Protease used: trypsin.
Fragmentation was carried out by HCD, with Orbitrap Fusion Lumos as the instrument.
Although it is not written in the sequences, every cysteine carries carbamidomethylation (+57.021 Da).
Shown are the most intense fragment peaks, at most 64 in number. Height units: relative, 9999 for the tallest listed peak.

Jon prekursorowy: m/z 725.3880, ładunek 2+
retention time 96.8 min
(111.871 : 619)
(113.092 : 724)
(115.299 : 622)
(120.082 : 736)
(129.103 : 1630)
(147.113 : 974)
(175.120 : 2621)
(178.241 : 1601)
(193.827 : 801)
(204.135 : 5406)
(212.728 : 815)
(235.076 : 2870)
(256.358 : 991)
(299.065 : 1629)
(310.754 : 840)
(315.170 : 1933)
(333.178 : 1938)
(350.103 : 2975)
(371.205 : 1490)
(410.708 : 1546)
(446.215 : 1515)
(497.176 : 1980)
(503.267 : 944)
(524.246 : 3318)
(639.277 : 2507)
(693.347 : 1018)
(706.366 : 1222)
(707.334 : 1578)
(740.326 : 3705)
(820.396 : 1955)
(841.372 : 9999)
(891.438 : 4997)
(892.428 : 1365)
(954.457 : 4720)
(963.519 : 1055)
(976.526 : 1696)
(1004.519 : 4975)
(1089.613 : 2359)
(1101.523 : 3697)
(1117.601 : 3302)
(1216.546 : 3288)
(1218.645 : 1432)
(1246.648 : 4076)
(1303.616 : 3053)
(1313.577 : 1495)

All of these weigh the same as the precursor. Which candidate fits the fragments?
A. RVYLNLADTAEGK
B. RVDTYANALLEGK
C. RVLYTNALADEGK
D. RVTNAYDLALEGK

The answer is B. Matched b and y ions by option: 5 for A, 11 for B, 5 for C and 8 for D.

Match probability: 0.99
Fragment annotation: 147.113 = y1, 204.135 = y2, 333.178 = y3, 371.205 = b3, 820.396 = b7, 410.708 = b7^2, 891.438 = b8, 446.215 = b8^2, 1004.519 = b9, 1117.601 = b10, 1246.648 = b11, 129.103 = y1-H2O, 315.170 = y3-H2O, 976.526 = a9, 1089.613 = a10, 1218.645 = a11
Probable co-eluting peptide: M(+15.99)SDFLTTDAYDR, 2+, precursor 725.81. Ions: 175.120 = y1, 235.076 = b2, 350.103 = b3, 524.246 = y4, 639.277 = y5, 740.326 = y6, 841.372 = y7, 954.457 = y8, 1101.523 = y9, 1216.546 = y10